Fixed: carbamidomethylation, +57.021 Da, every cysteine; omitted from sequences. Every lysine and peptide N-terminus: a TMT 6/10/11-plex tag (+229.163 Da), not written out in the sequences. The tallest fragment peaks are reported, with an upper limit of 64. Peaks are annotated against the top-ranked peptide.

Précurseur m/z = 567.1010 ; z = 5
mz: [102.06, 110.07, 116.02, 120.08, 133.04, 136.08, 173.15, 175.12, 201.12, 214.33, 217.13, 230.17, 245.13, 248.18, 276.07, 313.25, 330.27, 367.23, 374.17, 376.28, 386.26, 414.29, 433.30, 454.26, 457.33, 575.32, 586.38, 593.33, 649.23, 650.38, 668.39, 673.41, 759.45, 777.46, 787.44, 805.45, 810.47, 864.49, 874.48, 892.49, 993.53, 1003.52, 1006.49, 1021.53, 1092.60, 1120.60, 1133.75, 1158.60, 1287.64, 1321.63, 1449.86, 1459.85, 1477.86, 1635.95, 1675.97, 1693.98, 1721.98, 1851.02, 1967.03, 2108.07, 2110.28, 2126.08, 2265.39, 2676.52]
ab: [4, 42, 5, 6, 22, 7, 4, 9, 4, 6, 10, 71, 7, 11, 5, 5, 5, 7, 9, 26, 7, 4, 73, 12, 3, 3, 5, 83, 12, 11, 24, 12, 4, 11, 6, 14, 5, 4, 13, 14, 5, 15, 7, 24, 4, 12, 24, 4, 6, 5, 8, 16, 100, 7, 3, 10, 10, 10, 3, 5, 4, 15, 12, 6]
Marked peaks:
102.06: immonium E
110.07: immonium H
120.08: immonium F
133.04: immonium C(cam)
201.12: int(SI)
217.13: int(PF-CO)
230.17: tag ion
245.13: int(PF)
276.07: int(CD)
367.23: b1
374.17: int(PFE)
376.28: y1
433.30: y2
454.26: b2
457.33: int(VK)
575.32: y3-H2O
586.38: int(EVK)
593.33: y3
649.23: int(PFECD)
650.38: b4-H2O
668.39: b4
673.41: int(SEVK)
777.46: a5
787.44: b5-H2O
805.45: b5
864.49: a6
874.48: b6-H2O
892.49: b6
993.53: a7
1003.52: b7-H2O
1021.53: b7
1092.60: a8
1120.60: b8
1449.86: a9
1459.85: b9-H2O
1477.86: b9
1693.98: a11
1721.98: b11
1851.02: b12
2108.07: b14-H2O
2126.08: b14
Peptide matches: {"HSITHSEVKPFECDICGK": "99%"}
Modifications: only the fixed ones; Formula: C115[13C]12H202N29[15N]3O36S2; Theoretical neutral mass: 2830.4715 Da; Precursor mass error: -1.0 ppm; Intensity explained: 83%; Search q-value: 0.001; Protein match: Zinc finger protein 581 (ZNF581, Q9P0T4); Taxon: Homo sapiens; Residues whose order the peaks leave open: I3-T4, P10-F11, C13-D14

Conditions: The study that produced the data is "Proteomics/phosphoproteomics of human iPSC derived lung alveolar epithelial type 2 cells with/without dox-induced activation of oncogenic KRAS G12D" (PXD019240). The sample material stems from Homo sapiens. The digesting enzyme was trypsin. The mass spectrometer was Q Exactive HF-X. Where isotope peaks gave a fragment's charge, it was converted to its singly charged m/z.